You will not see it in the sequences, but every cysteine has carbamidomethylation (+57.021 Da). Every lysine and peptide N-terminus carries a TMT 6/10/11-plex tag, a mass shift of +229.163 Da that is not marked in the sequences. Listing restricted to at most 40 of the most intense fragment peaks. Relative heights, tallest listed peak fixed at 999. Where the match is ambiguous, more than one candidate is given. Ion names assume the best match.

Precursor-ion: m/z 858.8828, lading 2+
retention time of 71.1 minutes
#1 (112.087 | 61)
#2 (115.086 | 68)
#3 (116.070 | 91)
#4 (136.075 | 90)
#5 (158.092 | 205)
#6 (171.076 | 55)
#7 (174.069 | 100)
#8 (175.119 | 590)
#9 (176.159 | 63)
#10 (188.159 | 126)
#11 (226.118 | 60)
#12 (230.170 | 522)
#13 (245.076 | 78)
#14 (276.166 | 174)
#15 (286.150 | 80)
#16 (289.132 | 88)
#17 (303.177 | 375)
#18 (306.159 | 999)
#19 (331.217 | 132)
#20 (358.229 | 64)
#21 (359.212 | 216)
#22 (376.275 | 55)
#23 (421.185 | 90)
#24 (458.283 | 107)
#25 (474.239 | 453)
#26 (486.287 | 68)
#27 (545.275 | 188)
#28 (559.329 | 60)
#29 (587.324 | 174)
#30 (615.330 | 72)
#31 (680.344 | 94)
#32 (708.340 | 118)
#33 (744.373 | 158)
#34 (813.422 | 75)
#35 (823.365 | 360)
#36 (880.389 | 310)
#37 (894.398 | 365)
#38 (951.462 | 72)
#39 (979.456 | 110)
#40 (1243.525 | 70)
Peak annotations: y(1) (175.119) | y(2) (306.159) | y(3) (421.185) | y(8) (894.398) | y(11) (1243.525) | b(1) (359.212) | b(2) (474.239) | b(3) (545.275) | b(4) (708.340) | b(5) (823.365) | b(6) (880.389) | b(7) (979.456) | y(1)-NH3 (158.092) | y(2)-NH3 (289.132) | a(1) (331.217) | a(4) (680.344) | a(7) (951.462) | int EN(deam) (245.076) | imm R-NH3 (112.087) | imm Y (136.075) | cleaved tag (230.170)
First choice: EDAYDGVTSEN(deam)MR (0.99)
Molecular formula: C67[13C]4H110N17[15N]O29S | Theoretical neutral mass: 1715.7511 Da | Mass error: -0.1 ppm | Bond coverage: 10 of 12 | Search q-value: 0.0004 | Source protein: Transmembrane protein 106B (TMEM106B, Q9NUM4) | Protein positions: 15-27

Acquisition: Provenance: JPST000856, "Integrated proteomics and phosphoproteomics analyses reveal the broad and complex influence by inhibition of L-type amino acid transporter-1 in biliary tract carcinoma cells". Organism(s): Homo sapiens. Experimental condition: strain: KKU-100; material: biliary tract cancer cells; extract: whole proteome. Digestion of the proteins employed trypsin. These spectra were measured on Q Exactive.